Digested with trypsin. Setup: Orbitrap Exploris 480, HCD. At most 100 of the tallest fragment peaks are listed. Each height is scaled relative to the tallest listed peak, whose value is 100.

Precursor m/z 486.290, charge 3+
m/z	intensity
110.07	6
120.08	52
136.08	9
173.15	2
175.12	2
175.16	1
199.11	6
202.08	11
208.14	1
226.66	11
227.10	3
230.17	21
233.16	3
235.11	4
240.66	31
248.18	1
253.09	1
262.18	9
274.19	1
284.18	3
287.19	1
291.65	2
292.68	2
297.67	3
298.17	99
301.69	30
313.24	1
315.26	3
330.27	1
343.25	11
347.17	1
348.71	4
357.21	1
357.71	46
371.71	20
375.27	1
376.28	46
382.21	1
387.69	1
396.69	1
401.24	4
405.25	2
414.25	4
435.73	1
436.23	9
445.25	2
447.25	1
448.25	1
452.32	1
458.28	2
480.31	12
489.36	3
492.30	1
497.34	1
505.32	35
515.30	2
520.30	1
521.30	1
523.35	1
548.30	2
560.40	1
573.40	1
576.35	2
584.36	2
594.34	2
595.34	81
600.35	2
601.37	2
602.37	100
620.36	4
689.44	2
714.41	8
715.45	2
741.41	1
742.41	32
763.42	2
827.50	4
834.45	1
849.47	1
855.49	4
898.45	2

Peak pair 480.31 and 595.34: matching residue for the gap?
Between the peaks lies a gap of 115.03, matching aspartate (D), for which the residue mass is 115.03.

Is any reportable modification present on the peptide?
Yes, this peptide has a TMT 6/10/11-plex tag on the N-terminus and a TMT 6/10/11-plex tag on K8.

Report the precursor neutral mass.
1455.848 Da, which is the difference m/z − 1.00728 multiplied by 3.

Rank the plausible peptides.
(tmt)-LHDFIPEK(tmt)
Conf.: high, 99%

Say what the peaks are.
110.07 = H immonium | 120.08 = F immonium | 199.11 = PE-CO internal | 227.10 = PE internal | 230.17 = cleaved tag | 240.66 = b2++ | 253.09 = HD internal | 292.68 = y3-H2O++ | 298.17 = b3++ | 301.69 = y3++ | 315.26 = a1 | 343.25 = b1 | 371.71 = b4++ | 376.28 = y1 | 452.32 = a2 | 480.31 = b2 | 505.32 = y2 | 584.36 = y3-H2O | 595.34 = b3 | 602.37 = y3 | 714.41 = a4 | 715.45 = y4 | 742.41 = b4 | 827.50 = a5 | 855.49 = b5

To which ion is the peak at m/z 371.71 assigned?
Identity of m/z 371.71: b4++ - the first 4 residues (LHDF), charge 2+.

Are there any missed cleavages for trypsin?
Count: 0.

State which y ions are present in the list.
y1, y2, y3 and y4.